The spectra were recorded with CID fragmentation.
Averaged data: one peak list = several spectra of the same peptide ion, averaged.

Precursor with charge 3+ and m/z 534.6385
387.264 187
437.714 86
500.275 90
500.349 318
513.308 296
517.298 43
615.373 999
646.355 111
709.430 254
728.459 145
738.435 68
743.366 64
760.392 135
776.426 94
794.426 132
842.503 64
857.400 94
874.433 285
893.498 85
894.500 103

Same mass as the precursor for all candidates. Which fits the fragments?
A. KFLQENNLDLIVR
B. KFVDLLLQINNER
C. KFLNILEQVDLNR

The answer is KFLQENNLDLIVR, option A.

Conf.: 0.99
Peak assignments: 615.373 = y5 | 500.349 = y4 | 874.433 = b7 | 387.264 = y3 | 728.459 = y6 | 760.392 = b6 | 646.355 = b5 | 857.400 = b7-NH3 | 500.275 = b4-NH3 | 437.714 = b7 2+ | 743.366 = b6-NH3 | 842.503 = y7 | 517.298 = b4